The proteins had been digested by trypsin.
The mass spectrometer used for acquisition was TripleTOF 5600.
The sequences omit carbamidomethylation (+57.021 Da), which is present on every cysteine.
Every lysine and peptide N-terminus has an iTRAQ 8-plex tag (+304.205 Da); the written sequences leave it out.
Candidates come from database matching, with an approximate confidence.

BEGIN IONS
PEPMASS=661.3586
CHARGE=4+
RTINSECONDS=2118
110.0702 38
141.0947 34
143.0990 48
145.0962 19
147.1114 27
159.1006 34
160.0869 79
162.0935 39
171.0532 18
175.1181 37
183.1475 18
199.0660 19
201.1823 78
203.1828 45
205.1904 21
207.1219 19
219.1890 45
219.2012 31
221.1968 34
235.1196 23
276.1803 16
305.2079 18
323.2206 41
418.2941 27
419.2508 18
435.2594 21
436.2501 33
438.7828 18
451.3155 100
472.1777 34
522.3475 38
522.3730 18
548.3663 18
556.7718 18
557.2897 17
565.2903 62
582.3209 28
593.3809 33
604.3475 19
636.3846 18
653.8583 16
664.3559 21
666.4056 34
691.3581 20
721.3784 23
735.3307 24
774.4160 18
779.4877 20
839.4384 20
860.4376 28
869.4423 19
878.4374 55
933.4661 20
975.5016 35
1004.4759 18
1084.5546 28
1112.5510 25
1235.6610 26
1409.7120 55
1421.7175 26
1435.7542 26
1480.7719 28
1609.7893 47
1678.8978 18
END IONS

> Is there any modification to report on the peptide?
No, none.

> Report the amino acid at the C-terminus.
K, that is, lysine.

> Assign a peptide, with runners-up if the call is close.
NYLWREENAEQQALAAK, 99%

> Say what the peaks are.
451.3155 y1, 522.3475 y2, 593.3809 y3, 419.2508 b1, 582.3209 b2, 1409.7120 b8, 1480.7719 b9, 1609.7893 b10, 869.4423 b11^2+, 933.4661 b12^2+, 565.2903 b2-NH3, 860.4376 b11-H2O^2+
Another precursor seems to contribute: IEDSEPHIPLIDDTDAEDDAPTKR (5+), giving 175.1181 y1, 878.4374 b5, 1112.5510 b7, 1235.6610 y8, 1421.7175 y10